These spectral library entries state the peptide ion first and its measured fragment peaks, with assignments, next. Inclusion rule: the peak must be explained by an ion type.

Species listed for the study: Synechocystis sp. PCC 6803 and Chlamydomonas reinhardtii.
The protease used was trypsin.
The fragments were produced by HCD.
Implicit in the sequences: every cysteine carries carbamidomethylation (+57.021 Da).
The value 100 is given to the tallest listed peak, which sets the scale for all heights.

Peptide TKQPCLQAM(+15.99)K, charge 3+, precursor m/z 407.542
129.1019 -> 100 = y1-H2O / 130.0863 -> 17 = y1-NH3 / 133.0427 -> 25 = imm. C(cam) / 147.1126 -> 33 = y1 / 212.1384 -> 9 = b2-H2O / 230.1493 -> 25 = b2 / 294.1494 -> 35 = y2 / 301.1866 -> 20 = y3-CH4SO / 308.1496 -> 10 = b5 2+ / 340.1969 -> 9 = b3-H2O
358.2081 -> 22 = b3 / 365.1841 -> 30 = y3 / 429.2452 -> 15 = y4-CH4SO / 432.2079 -> 8 = y7 2+ / 475.2359 -> 11 = y4-H2O / 476.2156 -> 18 = y4-NH3 / 493.2442 -> 21 = y4 / 542.3262 -> 17 = y5-CH4SO / 615.2869 -> 8 = b5 / 766.3571 -> 12 = y6
799.4127 -> 12 = y7-CH4SO / 863.4066 -> 23 = y7
Estimated confidence: 0.99

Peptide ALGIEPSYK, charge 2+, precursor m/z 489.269
136.0754 -> 10 = imm. Y / 143.1177 -> 12 = internal LG-CO / 157.1332 -> 100 = a2 / 171.1126 -> 11 = internal LG / 185.1280 -> 35 = b2 / 242.1499 -> 9 = b3 / 310.1759 -> 15 = y2 / 397.2089 -> 11 = y3 / 476.2494 -> 8 = y4-H2O / 494.2588 -> 70 = y4
605.2924 -> 12 = y5-H2O / 623.3021 -> 20 = y5 / 793.4074 -> 100 = y7
Estimated confidence: 0.99